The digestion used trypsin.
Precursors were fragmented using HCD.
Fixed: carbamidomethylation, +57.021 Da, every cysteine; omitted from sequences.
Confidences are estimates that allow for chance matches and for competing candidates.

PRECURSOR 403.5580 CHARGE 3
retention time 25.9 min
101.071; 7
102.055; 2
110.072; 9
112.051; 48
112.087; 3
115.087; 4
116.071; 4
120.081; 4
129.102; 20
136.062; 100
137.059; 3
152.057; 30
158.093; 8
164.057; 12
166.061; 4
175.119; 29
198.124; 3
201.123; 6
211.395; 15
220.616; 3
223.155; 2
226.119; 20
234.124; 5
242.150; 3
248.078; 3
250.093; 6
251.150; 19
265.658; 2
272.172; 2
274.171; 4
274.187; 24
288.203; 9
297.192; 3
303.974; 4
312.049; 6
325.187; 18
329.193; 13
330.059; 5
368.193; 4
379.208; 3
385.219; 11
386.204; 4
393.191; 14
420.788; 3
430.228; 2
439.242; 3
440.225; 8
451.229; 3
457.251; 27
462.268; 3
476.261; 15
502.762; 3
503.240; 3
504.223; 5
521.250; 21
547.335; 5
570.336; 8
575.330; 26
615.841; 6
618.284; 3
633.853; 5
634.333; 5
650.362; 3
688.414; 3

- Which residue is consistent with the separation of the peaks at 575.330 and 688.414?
  Spacing 113.084 -> leucine or isoleucine (L/I), residue mass 113.084.

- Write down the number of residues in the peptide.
  Length: 10 residues.

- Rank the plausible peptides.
  LHPQVLQAM(ox)R
Reliability: 0.99
Also possible: none in contention

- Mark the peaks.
  m/z 101.071: imm(Q)
m/z 110.072: imm(H)
m/z 112.087: imm(R-NH3)
m/z 158.093: y1-NH3
m/z 175.119: y1
m/z 223.155: a2
m/z 251.150: b2
m/z 325.187: int(PQV)
m/z 329.193: y3-CH4SO
m/z 393.191: y3
m/z 457.251: y4-CH4SO
m/z 476.261: b4
m/z 503.240: y4-H2O
m/z 504.223: y4-NH3
m/z 521.250: y4
m/z 547.335: a5
m/z 570.336: y5-CH4SO
m/z 575.330: b5
m/z 634.333: y5
m/z 688.414: b6

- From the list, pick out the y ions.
  y1, y3, y4 and y5.

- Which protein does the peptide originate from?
  NADH dehydrogenase [ubiquinone] 1 alpha subcomplex assembly factor 3 (Ndufaf3, Q9JKL4), residues 127 to 136.

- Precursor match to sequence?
  +2.2 ppm, based on a calculated m/z of 403.5571.

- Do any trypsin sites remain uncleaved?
  Missed sites: 0.